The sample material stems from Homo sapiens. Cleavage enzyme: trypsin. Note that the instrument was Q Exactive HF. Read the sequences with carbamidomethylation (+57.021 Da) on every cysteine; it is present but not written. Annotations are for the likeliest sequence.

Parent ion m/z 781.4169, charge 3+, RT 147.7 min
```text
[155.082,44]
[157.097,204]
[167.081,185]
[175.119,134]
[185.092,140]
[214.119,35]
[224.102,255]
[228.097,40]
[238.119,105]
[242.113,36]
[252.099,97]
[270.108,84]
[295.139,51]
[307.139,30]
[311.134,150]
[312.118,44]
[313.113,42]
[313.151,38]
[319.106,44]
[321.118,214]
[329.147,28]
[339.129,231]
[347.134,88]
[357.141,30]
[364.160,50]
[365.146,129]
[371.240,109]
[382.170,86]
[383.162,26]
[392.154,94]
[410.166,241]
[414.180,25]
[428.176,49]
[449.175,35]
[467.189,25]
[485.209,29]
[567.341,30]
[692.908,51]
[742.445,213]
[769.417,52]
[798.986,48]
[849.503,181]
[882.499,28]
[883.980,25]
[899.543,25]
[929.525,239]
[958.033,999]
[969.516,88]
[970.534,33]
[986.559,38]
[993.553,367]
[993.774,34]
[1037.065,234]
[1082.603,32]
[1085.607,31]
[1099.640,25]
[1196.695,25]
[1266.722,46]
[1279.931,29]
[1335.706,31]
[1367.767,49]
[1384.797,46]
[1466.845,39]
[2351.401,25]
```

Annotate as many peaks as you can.
int. GP: 155.082
int. PS-CO: 157.097
int. PS-H2O: 167.081
y1: 175.119
int. PS: 185.092
a3: 242.113
b3-H2O: 252.099
b3: 270.108
int. GPSA: 313.151
int. GCT: 319.106
a4: 329.147
b4-H2O: 339.129
b4: 357.141
y3: 371.240
b5-H2O: 410.166
b5: 428.176
b6-H2O: 467.189
y5-NH3: 567.341
y13^2: 692.908
y14^2: 742.445
y7-NH3: 769.417
y15^2: 798.986
y16^2: 849.503
y8-NH3: 882.499
y17^2: 929.525
y18^2: 958.033
y9-NH3: 969.516
y9: 986.559
y19^2: 993.553
y20^2: 1037.065
y10-NH3: 1082.603
y21^2: 1085.607
y10: 1099.640
y12-NH3: 1266.722
y13-NH3: 1367.767
y13: 1384.797
y14-NH3: 1466.845

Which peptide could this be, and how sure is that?
DGPSAGCTIVTALLSLAMGRPVR
Conf.: almost certain

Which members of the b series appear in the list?
b3, b4 and b5.